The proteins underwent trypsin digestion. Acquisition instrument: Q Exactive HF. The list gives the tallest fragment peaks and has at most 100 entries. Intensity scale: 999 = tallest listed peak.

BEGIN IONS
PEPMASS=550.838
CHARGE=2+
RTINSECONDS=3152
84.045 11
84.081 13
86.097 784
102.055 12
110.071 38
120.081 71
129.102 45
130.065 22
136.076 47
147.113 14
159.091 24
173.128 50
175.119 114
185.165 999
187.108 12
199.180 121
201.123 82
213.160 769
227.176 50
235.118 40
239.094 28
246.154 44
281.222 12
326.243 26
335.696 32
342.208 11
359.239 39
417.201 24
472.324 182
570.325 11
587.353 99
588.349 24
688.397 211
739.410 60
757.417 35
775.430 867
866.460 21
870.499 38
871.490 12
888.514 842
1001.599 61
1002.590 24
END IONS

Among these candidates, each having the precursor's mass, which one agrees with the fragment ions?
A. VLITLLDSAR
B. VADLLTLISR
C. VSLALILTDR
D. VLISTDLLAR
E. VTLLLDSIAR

D - VLISTDLLAR. Ion matches (b and y): 7 for A, 2 for B, 3 for C, 11 for D and 5 for E.

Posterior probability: 0.98
Fragment assignments: 185.165 a2, 775.430 y7, 888.514 y8, 86.097 immonium L/I, 213.160 b2, 688.397 y6, 472.324 y4, 199.180 internal-LI-CO, 175.119 y1, 587.353 y5, 201.123 internal-IS, 1001.599 y9, 173.128 internal-IS-CO, 227.176 internal-LI, 246.154 y2, 359.239 y3, 870.499 y8-H2O, 757.417 y7-H2O, 335.696 y6-H2O++, 326.243 b3, 417.201 internal-ISTD, 871.490 y8-NH3, 570.325 y5-NH3